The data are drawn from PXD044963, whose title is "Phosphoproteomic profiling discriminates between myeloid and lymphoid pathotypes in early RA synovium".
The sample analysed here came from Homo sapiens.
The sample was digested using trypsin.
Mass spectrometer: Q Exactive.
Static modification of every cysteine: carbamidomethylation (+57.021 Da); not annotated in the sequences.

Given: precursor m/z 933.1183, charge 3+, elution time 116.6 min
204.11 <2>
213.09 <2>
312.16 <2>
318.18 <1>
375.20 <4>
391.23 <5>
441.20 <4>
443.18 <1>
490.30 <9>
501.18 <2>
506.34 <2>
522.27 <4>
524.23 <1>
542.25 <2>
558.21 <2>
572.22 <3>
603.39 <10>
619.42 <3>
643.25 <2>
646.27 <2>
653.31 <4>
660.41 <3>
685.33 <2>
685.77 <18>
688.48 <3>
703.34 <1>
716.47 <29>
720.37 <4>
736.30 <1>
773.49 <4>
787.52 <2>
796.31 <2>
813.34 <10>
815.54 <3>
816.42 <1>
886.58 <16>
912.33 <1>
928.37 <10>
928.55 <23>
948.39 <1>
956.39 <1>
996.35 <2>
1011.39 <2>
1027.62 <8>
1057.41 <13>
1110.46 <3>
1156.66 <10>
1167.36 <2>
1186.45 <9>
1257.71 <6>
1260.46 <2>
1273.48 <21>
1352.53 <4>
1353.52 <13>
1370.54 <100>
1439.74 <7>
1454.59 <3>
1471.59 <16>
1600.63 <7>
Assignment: VAPPPVVLLPDVETPSEEDCMFGNGK
Estimated probability: 99%
Calculated mass: 2796.3350 Da | Bonds covered: 15 of 25 | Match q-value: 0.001 | Organism: Homo sapiens | Observed mass: 2796.333 Da | Cleavage: one end was not made by the enzyme
Fragment assignments:
m/z 213.09: internal PD
m/z 312.16: internal PDV
m/z 318.18: y3
m/z 375.20: y4
m/z 391.23: internal PPPV
m/z 441.20: internal PDVE
m/z 443.18: internal PSEE
m/z 490.30: internal PPPVV
m/z 506.34: internal PPVVL
m/z 522.27: y5
m/z 542.25: internal PDVET
m/z 558.21: internal PSEED
m/z 603.39: internal PPPVVL
m/z 619.42: internal PPVVLL
m/z 653.31: y6
m/z 660.41: b7
m/z 685.77: y12 2+
m/z 736.30: y13 2+
m/z 773.49: b8
m/z 796.31: y7-NH3
m/z 813.34: y7
m/z 886.58: b9
m/z 928.37: y8
m/z 956.39: y17 2+
m/z 1057.41: y9
m/z 1186.45: y10
m/z 1273.48: y11
m/z 1352.53: y12-H2O
m/z 1353.52: y12-NH3
m/z 1370.54: y12
m/z 1471.59: y13
m/z 1600.63: y14